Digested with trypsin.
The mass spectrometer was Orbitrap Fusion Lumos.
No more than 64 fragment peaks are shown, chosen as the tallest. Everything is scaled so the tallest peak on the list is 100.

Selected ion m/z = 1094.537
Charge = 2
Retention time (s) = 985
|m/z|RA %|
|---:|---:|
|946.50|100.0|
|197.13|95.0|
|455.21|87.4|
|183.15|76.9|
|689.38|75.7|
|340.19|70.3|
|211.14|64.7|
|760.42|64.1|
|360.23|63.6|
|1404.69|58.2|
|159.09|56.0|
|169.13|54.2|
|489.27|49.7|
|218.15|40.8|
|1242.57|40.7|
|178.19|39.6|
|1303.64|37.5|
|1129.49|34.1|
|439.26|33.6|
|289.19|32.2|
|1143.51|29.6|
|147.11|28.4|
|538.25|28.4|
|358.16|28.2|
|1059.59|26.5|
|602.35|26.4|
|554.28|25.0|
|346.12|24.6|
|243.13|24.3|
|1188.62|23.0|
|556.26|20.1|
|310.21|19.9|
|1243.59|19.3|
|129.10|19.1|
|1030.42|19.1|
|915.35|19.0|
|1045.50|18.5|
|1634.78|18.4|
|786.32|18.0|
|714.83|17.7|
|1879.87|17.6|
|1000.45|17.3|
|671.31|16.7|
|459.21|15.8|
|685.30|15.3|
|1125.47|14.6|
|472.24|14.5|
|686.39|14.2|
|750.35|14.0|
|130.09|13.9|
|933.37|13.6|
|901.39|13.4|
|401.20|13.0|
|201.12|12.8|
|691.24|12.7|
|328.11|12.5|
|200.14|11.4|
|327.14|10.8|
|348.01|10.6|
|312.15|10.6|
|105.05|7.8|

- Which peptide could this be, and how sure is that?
  VPLEDTETDELWASLEAAAK
Assignment confidence: 98%

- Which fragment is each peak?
  129.10 y1-H2O, 130.09 y1-NH3, 147.11 y1, 159.09 imm W, 169.13 a2, 183.15 internal-PL-CO, 197.13 b2, 200.14 y2-H2O, 201.12 y2-NH3, 211.14 internal-PL, 218.15 y2, 243.13 internal-LE, 289.19 y3, 310.21 b3, 328.11 internal-EDT-H2O, 340.19 internal-PLE, 346.12 internal-EDT, 358.16 internal-LED, 360.23 y4, 401.20 internal-ASLE, 439.26 b4, 455.21 internal-PLED, 459.21 internal-LEDT, 472.24 y5-NH3, 489.27 y5, 554.28 b5, 556.26 internal-PLEDT, 602.35 y6, 685.30 internal-PLEDTE, 689.38 y7, 760.42 y8, 946.50 y9, 1000.45 b9, 1059.59 y10, 1129.49 b10, 1188.62 y11, 1242.57 b11, 1303.64 y12, 1404.69 y13, 1634.78 y15

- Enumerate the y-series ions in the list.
  y1, y2, y3, y4, y5, y6, y7, y8, y9, y10, y11, y12, y13 and y15.

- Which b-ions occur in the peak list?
  b2, b3, b4, b5, b9, b10 and b11.

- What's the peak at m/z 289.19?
  m/z 289.19: y3, the last 3 residues (AAK), charge 1+.

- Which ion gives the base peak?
  You are looking at y9 at m/z 946.50, which corresponds to the last 9 residues (WASLEAAAK), charge 1+.